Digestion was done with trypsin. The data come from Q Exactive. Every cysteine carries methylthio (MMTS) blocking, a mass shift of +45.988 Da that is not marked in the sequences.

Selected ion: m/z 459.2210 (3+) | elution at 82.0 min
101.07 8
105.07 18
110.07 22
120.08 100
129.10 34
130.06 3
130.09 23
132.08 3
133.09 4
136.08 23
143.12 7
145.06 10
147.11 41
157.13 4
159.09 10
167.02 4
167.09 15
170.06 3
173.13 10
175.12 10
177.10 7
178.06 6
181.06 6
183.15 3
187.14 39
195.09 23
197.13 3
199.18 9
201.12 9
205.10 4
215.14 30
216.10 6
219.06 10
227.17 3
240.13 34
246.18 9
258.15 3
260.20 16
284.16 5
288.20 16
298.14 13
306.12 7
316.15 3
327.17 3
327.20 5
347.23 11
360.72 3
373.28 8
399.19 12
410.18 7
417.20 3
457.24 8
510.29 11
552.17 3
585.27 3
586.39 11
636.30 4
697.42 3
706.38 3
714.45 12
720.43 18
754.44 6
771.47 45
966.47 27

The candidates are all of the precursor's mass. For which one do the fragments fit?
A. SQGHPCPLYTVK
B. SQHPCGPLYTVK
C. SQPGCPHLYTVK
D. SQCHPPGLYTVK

Result: A, SQGHPCPLYTVK. Count the b and y ions that match: 9 for A, 7 for B, 5 for C and 5 for D.

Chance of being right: 99%
Ion assignments: 147.11 [y1], 246.18 [y2], 347.23 [y3], 510.29 [y4], 720.43 [y6], 360.72 [y6 2+], 966.47 [y8], 216.10 [b2], 410.18 [b4], 129.10 [y1-H2O], 130.09 [y1-NH3], 636.30 [y11-NH3 2+], 101.07 [immonium Q], 110.07 [immonium H], 136.08 [immonium Y]